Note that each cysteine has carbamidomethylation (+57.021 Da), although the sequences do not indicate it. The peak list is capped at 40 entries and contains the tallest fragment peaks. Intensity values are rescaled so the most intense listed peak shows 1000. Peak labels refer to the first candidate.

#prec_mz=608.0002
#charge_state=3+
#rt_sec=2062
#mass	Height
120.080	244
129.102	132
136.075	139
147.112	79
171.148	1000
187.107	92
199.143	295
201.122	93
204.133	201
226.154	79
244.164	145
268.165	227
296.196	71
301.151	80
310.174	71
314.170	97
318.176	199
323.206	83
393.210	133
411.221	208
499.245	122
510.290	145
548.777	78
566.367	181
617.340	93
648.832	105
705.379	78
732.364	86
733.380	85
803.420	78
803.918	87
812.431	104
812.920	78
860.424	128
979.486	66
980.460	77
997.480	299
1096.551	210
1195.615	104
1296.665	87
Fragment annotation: 129.102 [y1-H2O], 147.112 [y1], 171.148 [a2], 187.107 [y2-NH3], 199.143 [b2], 201.122 [int. TV], 204.133 [y2], 301.151 [y3-NH3], 314.170 [b3], 318.176 [y3], 499.245 [y8++], 548.777 [y9++], 617.340 [y5], 648.832 [y11++], 705.379 [y12++], 732.364 [y6], 803.420 [y14-H2O++], 803.918 [y14-NH3++], 812.431 [y14++], 860.424 [y7], 980.460 [y8-NH3], 997.480 [y8], 1096.551 [y9], 1195.615 [y10], 1296.665 [y11]
Match: VVS[Formyl]VLTVVHQDWLNGK
How sure: fairly confident, 85%
Modified residues: formylation on S3
Chemical formula: C83H132N22O24
Theoretical neutral mass: 1820.9785 Da
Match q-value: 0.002
From protein: Immunoglobulin heavy constant gamma 2 (IGHG2, P01859)
Protein's organism: Homo sapiens
Measured neutral mass: 1820.979 Da
Order not fixed by the main ion series: W12-L13

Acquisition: The material is from Homo sapiens. Sample details: material: cord blood serum; clinical group: HLA-conferred type 1 diabetes risk; time: birth. Proteins were proteolysed with trypsin. Instrument: Q Exactive HF; fragmentation: HCD.